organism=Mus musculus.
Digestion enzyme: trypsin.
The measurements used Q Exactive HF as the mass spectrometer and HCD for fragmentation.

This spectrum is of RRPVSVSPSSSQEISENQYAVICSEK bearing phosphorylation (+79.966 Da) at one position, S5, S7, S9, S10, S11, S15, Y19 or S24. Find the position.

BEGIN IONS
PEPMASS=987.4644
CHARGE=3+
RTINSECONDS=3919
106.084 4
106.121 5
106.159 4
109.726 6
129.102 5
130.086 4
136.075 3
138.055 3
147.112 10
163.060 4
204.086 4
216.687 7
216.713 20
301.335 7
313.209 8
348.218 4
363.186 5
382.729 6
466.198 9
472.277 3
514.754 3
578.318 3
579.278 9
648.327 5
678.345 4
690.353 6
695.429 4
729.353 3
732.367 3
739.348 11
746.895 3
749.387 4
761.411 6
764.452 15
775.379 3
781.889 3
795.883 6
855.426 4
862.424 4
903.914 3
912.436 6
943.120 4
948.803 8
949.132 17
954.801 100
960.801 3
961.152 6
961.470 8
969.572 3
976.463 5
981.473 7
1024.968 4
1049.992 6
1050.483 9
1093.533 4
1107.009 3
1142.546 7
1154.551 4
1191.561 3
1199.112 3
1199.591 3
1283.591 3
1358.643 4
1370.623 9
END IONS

The modification must be on S7, not on S5, to fit b6²⁺ at 348.218 and b6 at 695.429. A fit to b7 at 862.424 and y19²⁺ at 1049.992 is obtained with S7 and not with S9. Supporting ion data: b7 at 862.424 and y19²⁺ at 1049.992. Fit: S7, not S10. S7 is the modified position, so the peptide reads RRPVSVS[Phospho]PSSSQEISENQYAVICSEK.

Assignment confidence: 0.98
Peak annotations: 129.102 [y1-H2O] | 130.086 [y1-NH3] | 136.075 [Imm-Y] | 147.112 [y1] | 313.209 [b2] | 348.218 [b6²⁺] | 363.186 [y3] | 382.729 [b7-H3PO4²⁺] | 466.198 [y4] | 514.754 [b9-H2O²⁺] | 579.278 [y5] | 678.345 [y6] | 690.353 [b13-H3PO4²⁺] | 695.429 [b6] | 732.367 [y7-NH3] | 739.348 [b13²⁺] | 746.895 [b14-H3PO4²⁺] | 749.387 [y7] | 764.452 [b7-H3PO4] | 795.883 [b14²⁺] | 862.424 [b7] | 903.914 [b16²⁺] | 912.436 [y8] | 954.801 [precursor-H3PO4³⁺] | 981.473 [precursor-H2O³⁺] | 1024.968 [b18²⁺] | 1049.992 [y19²⁺] | 1154.551 [y10] | 1191.561 [b21²⁺] | 1199.112 [b22-H3PO4²⁺] | 1283.591 [y11] | 1358.643 [b25-H3PO4²⁺] | 1370.623 [y12]